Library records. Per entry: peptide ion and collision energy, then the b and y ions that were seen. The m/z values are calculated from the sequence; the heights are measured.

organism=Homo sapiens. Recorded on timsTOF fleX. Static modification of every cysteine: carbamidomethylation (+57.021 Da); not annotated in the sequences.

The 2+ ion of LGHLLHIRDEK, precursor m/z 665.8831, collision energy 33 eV
308.172	92	b3
421.256	43	b4
534.340	49	b5
547.283	49	y4
660.367	96	y5
671.399	60	b6
784.483	30	b7
797.426	100	y6
910.510	94	y7
1023.595	43	y8
1055.611	15	b9
1184.653	59	b10

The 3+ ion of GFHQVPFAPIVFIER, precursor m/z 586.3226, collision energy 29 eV
407.206	42	b7++
417.246	45	y3
437.263	47	y7++
470.215	89	b4
491.251	83	b9++
564.314	33	y4
569.283	27	b5
597.327	46	b11++
663.382	84	y5
666.336	56	b6
776.466	40	y6
813.404	75	b7
873.519	100	y7
884.441	66	b8
944.556	62	y8
1094.578	27	b10
1193.647	51	b11

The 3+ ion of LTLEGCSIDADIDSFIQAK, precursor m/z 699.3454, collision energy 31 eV
346.208	45	y3
347.200	100	y6++
457.266	68	b4
459.293	55	y4
461.256	47	y8++
554.288	57	y10++
606.361	58	y5
674.318	50	b6
693.393	63	y6
761.350	56	b7
808.420	70	y7
874.434	24	b8
921.504	42	y8
989.461	42	b9
1036.531	47	y9
1060.498	38	b10
1107.568	34	y10
1175.525	33	b11
1222.595	9	y11
1288.609	37	b12

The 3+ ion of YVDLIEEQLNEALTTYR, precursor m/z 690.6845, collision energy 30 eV
378.166	100	b3
439.230	17	y3
491.250	51	b4
540.278	52	y4
540.788	84	y9++
604.334	58	b5
604.817	58	y10++
653.362	38	y5
724.399	47	y6
733.377	70	b6
790.402	51	y13++
853.441	66	y7
904.457	71	y15++
967.484	46	y8
990.478	39	b8
1080.568	35	y9
1103.562	33	b9

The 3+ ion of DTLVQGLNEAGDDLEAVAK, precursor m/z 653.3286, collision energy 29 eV
429.234	36	b4
614.314	38	b6
630.382	29	y6
701.346	66	y14++
727.398	23	b7
814.910	59	y16++
841.441	39	b8
860.436	26	y8
871.452	62	y17++
917.457	36	y9
970.484	100	b9
988.495	46	y10
1117.537	17	y11

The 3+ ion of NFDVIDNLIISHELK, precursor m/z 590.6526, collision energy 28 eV
260.197	38	y2
377.146	100	b3
476.214	20	b4
476.795	8	y8++
526.298	90	y4
533.816	72	y9++
591.330	43	y10++
613.330	58	y5
647.872	88	y11++
697.406	86	y12++
704.325	24	b6
726.414	31	y6
754.920	71	y13++
755.880	62	b13++
818.368	51	b7
828.454	38	y14++
839.499	85	y7
931.452	55	b8
952.583	61	y8
1066.625	24	y9
1181.652	17	y10
1294.737	30	y11

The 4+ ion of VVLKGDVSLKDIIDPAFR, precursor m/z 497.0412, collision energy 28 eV
245.642	41	y4++
322.187	31	y2
393.224	44	y3
490.277	100	y4
537.801	64	y9++
577.843	35	b11++
605.304	52	y5
612.372	32	b6
634.385	43	b12++
711.440	24	b7
718.388	25	y6
748.440	40	b14++
798.472	70	b8
831.472	31	y7
911.556	15	b9
946.499	37	y8

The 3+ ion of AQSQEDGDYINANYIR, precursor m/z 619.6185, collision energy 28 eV
451.266	39	y3
565.309	21	y4
636.346	37	y5
750.389	45	y6
831.312	100	b8
863.473	34	y7
994.375	30	b9

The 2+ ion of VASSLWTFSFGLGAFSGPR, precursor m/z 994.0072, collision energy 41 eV
329.193	54	y3
345.177	56	b4
416.225	76	y4
458.261	50	b5
563.294	47	y5
634.331	68	y6
644.340	94	b6
691.352	73	y7
745.388	31	b7
804.436	53	y8
861.458	50	y9
892.456	57	b8
979.488	23	b9
1008.526	55	y10
1095.558	100	y11
1126.557	7	b10
1183.578	69	b11
1242.627	16	y12
1296.662	38	b12
1343.674	36	y13
1424.721	7	b14
1529.754	74	y14
1571.789	57	b15

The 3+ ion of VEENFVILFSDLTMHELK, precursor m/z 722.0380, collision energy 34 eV
260.197	59	y2
472.204	31	b4
526.298	88	y4
537.268	70	y9++
619.272	50	b5
718.341	8	b6
723.887	57	y12++
758.387	100	y6
773.421	80	y13++
903.977	45	y15++
968.498	50	y16++
1033.019	65	y17++
1073.530	33	y9
1220.598	19	y10

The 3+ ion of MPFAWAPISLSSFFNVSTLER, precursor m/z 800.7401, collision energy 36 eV
304.162	29	y2
417.246	27	y3
483.256	32	y8++
518.293	48	y4
556.790	46	y9++
605.325	63	y5
633.285	32	b5
643.822	100	y11++
704.323	56	b6
704.394	41	y6
743.880	37	y13++
800.422	31	y14++
801.375	41	b7
818.437	35	y7
914.459	9	b8
965.505	45	y8
1001.491	31	b9
1112.573	13	y9
1114.575	40	b10
1199.605	14	y10
1201.607	24	b11
1286.638	16	y11
1399.722	14	y12